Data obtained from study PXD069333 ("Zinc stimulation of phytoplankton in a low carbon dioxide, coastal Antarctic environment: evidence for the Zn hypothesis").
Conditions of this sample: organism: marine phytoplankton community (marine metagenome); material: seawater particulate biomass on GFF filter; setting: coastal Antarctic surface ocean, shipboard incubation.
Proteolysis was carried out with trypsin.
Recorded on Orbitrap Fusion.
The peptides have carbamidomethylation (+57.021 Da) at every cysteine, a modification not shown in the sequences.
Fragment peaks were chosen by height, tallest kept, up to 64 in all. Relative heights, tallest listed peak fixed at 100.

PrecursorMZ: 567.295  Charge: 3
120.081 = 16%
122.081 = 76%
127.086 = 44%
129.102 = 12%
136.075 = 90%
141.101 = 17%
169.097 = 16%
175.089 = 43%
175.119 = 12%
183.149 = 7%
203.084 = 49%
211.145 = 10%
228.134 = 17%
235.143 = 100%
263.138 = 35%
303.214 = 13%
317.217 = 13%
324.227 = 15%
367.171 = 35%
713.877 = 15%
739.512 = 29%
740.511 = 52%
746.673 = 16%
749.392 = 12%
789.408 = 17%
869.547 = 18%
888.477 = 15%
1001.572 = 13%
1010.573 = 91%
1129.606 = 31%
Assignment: AMAPAEQLVEEVEKR
Chance of being right: 99%
PTMs: none; Elemental formula: C72H122N20O25S; Monoisotopic mass: 1698.8611 Da; Share of listed intensity explained: 24%; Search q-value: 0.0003; Neutral mass: 1698.863 Da; Order not shown by the fragments: A1-M2, P4-E6, E10-E13
Ion assignments:
- 175.119: y1
- 303.214: y2
- 789.408: y6
- 888.477: y7
- 1001.572: y8
- 1129.606: y9
- 713.877: y12^2
- 749.392: y13^2
- 203.084: b2
- 175.089: a2